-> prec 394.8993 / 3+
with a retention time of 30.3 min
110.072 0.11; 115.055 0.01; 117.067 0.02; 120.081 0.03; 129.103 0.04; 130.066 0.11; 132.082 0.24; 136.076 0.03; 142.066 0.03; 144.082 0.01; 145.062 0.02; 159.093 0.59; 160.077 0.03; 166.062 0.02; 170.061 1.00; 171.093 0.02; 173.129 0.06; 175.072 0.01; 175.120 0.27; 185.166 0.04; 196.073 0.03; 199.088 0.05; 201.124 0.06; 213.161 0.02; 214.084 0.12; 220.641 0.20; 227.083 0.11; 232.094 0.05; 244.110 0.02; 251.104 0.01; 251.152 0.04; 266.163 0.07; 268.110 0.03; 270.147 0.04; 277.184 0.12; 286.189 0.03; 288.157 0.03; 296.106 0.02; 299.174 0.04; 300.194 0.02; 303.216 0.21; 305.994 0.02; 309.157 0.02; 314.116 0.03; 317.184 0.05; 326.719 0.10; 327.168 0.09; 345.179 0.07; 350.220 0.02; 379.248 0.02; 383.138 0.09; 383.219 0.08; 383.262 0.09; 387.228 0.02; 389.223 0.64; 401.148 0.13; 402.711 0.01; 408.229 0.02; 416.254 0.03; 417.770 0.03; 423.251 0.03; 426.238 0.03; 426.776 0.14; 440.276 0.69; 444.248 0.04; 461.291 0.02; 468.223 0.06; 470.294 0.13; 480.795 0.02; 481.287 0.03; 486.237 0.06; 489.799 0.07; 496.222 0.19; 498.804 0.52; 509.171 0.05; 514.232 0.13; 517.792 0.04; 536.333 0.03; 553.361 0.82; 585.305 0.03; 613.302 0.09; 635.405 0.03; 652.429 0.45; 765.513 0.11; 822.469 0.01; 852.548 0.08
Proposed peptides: {"WGSSLVIHKR": 0.99}
Modified residues: none | Calculated mass: 1181.6669 Da | Error: +7.7 ppm | Matched intensity: 66% | Bond coverage: 9 of 9 | Measured neutral mass: 1181.676 Da
Assignments: {"Imm-H": 110.072, "internal-GS-CO": 117.067, "internal-GS": 145.062, "Imm-W": 159.093, "internal-SL-CO": 173.129, "internal-SS": 175.072, "y1": 175.120, "internal-LV-CO": 185.166, "internal-SL": 201.124, "internal-LV": 213.161, "internal-GSS-H2O": 214.084, "y3(2+)": 220.641, "internal-GSS": 232.094, "b2": 244.110, "internal-IH": 251.152, "internal-HK": 266.163, "internal-SSL-H2O": 270.147, "y4(2+)": 277.184, "y2-NH3": 286.189, "internal-SSL": 288.157, "internal-SLV": 300.194, "y2": 303.216, "y5(2+)": 326.719, "internal-GSSL": 345.179, "internal-VIH": 350.220, "internal-IHK": 379.248, "y6(2+)": 383.262, "internal-SSLV": 387.228, "prec-NH3(3+)": 389.223, "y7-H2O(2+)": 417.770, "y3-NH3": 423.251, "y7(2+)": 426.776, "y3": 440.276, "y8-H2O(2+)": 461.291, "y8(2+)": 470.294, "y9-H2O(2+)": 489.799, "y9(2+)": 498.804, "y4-NH3": 536.333, "y4": 553.361, "y5-NH3": 635.405, "y5": 652.429, "y6": 765.513, "y7": 852.548}

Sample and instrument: The biological source of the sample is Homo sapiens. Enzyme: trypsin. Fragmentation by HCD.